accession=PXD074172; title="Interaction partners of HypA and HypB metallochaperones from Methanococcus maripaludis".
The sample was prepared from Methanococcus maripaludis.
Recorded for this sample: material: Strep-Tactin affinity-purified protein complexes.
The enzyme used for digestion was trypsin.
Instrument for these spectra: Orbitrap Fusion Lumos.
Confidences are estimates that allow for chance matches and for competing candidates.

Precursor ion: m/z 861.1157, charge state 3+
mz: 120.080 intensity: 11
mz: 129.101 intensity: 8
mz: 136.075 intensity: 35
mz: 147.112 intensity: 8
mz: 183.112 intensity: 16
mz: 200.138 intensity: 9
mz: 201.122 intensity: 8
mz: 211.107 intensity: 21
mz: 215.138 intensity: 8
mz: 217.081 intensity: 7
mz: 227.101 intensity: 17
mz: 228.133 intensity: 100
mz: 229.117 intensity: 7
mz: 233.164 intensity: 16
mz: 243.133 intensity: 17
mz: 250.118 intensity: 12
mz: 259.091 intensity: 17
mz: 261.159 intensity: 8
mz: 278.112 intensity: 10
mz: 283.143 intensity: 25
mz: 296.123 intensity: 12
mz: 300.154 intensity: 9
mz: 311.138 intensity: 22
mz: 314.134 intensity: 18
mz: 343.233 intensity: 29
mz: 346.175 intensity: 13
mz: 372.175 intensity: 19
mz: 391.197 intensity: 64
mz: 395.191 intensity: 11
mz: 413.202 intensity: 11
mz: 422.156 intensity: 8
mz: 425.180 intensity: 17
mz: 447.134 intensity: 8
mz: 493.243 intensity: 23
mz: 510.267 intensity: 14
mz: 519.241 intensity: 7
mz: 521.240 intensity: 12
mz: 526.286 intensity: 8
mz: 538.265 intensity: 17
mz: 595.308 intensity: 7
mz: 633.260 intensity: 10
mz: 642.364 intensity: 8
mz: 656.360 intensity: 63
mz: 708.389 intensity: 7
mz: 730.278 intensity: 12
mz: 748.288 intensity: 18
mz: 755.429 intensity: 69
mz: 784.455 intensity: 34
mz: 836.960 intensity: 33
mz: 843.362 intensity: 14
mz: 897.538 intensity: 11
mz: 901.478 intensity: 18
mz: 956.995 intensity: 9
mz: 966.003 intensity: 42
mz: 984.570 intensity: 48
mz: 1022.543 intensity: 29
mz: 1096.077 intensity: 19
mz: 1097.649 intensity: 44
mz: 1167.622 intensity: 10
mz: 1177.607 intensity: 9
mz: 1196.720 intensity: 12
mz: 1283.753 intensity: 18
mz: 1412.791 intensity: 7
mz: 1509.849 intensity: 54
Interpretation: LNYFIEEYPESVISIKPSEPVK (99%)
PTMs: none | Calculated monoisotopic mass: 2580.3363 Da | Precursor error: -4.3 ppm | Explained intensity: 88% | Bond coverage: 17 of 21 | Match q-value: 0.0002 | Precursor neutral mass: 2580.325 Da | Order not shown by the fragments: L1-N2, P17-E19, P20-V21
Fragment ions: imm. F = 120.08 | y1-H2O = 129.10 | imm. Y = 136.08 | y1 = 147.11 | internal IS-H2O = 183.11 | a2 = 200.14 | internal IS = 201.12 | b2-NH3 = 211.11 | internal IE-CO = 215.14 | internal ES = 217.08 | internal PE = 227.10 | b2 = 228.13 | internal FI-CO = 233.16 | internal IE = 243.13 | internal NY-CO = 250.12 | internal EE = 259.09 | internal FI = 261.16 | internal NY = 278.11 | internal YF-CO = 283.14 | internal PES-H2O = 296.12 | internal YF = 311.14 | internal PES = 314.13 | y3 = 343.23 | internal IEE = 372.18 | b3 = 391.20 | internal PESV = 413.20 | internal EEY = 422.16 | internal NYF = 425.18 | a4 = 510.27 | internal FIEE = 519.24 | b4-NH3 = 521.24 | internal PESVI = 526.29 | b4 = 538.27 | y6 = 656.36 | y14++ = 755.43 | y7 = 784.46 | y15++ = 836.96 | y8 = 897.54 | y16++ = 901.48 | y17-H2O++ = 957.00 | y17++ = 966.00 | y9 = 984.57 | y18++ = 1022.54 | y19++ = 1096.08 | y10 = 1097.65 | y20++ = 1177.61 | y11 = 1196.72 | y12 = 1283.75 | y13 = 1412.79 | y14 = 1509.85